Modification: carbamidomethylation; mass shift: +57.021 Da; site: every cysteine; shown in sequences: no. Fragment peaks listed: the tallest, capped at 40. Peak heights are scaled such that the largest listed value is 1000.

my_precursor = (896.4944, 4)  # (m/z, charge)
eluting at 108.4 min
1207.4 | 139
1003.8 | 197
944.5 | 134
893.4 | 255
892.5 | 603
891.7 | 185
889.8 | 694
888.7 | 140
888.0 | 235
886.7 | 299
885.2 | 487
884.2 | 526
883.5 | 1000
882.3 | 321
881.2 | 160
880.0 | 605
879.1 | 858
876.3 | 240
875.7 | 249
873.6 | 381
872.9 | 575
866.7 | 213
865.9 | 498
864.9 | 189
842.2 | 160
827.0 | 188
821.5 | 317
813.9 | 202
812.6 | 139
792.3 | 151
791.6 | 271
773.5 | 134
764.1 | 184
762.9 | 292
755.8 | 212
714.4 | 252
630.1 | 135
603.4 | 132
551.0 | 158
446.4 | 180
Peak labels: 446.4 y4, 773.5 b14^2+, 876.3 b8, 944.5 y10, 1207.4 b23^2+
Top candidate: EVHKVDPADVQILTLGIDAAQQAILAGAVEAATVR
How sure: uncertain
Measured neutral mass: 3581.948 Da

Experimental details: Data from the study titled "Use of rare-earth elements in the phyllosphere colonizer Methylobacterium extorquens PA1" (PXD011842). The sample was obtained from Methylorubrum extorquens PA1. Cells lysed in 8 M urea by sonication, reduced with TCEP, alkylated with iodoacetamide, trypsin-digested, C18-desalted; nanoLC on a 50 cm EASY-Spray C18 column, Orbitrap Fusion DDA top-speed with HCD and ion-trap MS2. Recorded for this sample: strain: PA1; material: bacterial cells; setting: in planta (Arabidopsis thaliana phyllosphere). Digestion was done with trypsin. MS2 spectra: HCD, acquired on Orbitrap Fusion. Low-resolution MS/MS; allow 0.5 m/z on fragment masses.